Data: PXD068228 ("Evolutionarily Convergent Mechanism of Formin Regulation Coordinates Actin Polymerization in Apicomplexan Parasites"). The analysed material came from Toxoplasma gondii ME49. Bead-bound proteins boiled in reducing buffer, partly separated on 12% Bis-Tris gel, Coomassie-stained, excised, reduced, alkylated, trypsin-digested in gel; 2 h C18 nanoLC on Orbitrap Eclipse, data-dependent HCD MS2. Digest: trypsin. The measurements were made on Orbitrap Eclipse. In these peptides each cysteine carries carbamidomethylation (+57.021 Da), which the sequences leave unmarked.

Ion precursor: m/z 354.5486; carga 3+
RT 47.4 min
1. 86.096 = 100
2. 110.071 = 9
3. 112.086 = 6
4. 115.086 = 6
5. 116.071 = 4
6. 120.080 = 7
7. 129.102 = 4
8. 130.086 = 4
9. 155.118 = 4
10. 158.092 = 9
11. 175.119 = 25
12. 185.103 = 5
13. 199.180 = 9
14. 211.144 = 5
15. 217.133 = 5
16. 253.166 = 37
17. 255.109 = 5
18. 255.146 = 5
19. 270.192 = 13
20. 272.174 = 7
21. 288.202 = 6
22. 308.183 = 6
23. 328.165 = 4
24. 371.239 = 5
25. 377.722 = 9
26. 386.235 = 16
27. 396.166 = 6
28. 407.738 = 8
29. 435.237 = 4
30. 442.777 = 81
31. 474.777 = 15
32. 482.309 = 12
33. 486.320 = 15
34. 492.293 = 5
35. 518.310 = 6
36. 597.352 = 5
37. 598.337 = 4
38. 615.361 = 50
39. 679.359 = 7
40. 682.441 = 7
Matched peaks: y1 175.119 | y2 288.202 | y3 435.237 | y5 679.359 | y7^2 474.777 | y1-NH3 158.092 | y2-H2O 270.192 | y3-CH4SO 371.239 | y4-CH4SO 518.310 | y5-CH4SO 615.361 | y7-CH4SO^2 442.777 | a2 199.180 | Imm-L/I 86.096 | Imm-R-NH3 112.086 | Imm-F 120.080
Peptide: ILRPFM(+15.99)LR (very high)
PTMs: oxidation on M6 | Molecular formula: C49H84N14O10S | Theoretical neutral mass: 1060.6216 Da | Precursor mass error: +2.3 ppm | Share of listed intensity explained: 63% | Backbone bonds with an ion: 5 of 7 | Stretches of unproven order: L2-R3, P4-F5